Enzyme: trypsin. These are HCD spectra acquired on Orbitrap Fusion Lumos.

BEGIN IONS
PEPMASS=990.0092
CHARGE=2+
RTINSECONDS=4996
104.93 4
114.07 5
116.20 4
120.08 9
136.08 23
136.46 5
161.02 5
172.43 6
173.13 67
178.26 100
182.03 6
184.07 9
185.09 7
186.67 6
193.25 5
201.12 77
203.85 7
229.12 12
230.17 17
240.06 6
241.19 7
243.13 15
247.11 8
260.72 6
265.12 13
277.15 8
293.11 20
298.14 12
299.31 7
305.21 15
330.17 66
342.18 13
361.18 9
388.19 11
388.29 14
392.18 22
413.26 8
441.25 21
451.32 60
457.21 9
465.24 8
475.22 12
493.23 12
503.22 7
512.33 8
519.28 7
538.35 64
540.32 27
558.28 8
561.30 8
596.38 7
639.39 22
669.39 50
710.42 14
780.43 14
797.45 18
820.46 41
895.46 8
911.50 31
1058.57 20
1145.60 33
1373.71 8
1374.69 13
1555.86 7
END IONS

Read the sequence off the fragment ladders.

The precursor at m/z 990.0092, charge 2+, has a neutral mass of 1978.004 Da.

Take water plus a proton (19.018) as the start and read the y series from the C-terminus:
y1 451.32: +432.30 = K(+304.21)
y2 538.35: +87.03 = S
y3 669.39: +131.04 = M
y4 797.45: +128.06 = Q
y5 911.50: +114.05 = N
y6 1058.57: +147.07 = F
y7 1145.60: +87.03 = S
y9 1373.71: +228.11 = maybe D + L/I, or E + V, or M + P; order not shown
From the final y ion to the whole peptide (MH+): 605.30 = residues not identified by this step

Beginning at a proton (1.007), read the b ions from the N-terminus:
b2 201.12: +200.11 = maybe L/I + S, or T + V; order not shown
b3 330.17: +129.05 = E
b4 493.23: +163.06 = Y

Across the two ladders, b 493.23 to the complement of y 1373.71: 113.08 = L/I

So far the sequence reads <200.11>EYL<228.11>SFNQMSK[TMTpro], with masses in place of the unread parts. Mass does not tell L from I, so L stands for either.

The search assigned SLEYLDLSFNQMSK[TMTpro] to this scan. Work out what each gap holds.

200.11: SL, 200.116 by calculation
228.11: DL, 228.111 by calculation
The peptide's calculated mass is 1978.004 Da.

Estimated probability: 99%
Assigned peaks: 120.08 (imm F), 136.08 (imm Y), 173.13 (a2), 201.12 (b2), 229.12 (int. LD), 243.13 (int. LE), 265.12 (int. EY-CO), 277.15 (int. YL), 293.11 (int. EY), 305.21 (cleaved tag), 330.17 (b3), 392.18 (int. YLD), 451.32 (y1), 465.24 (a4), 475.22 (b4-H2O), 493.23 (b4), 519.28 (int. LEYL), 538.35 (y2), 669.39 (y3), 780.43 (y4-NH3), 797.45 (y4), 911.50 (y5), 1058.57 (y6), 1145.60 (y7), 1373.71 (y9)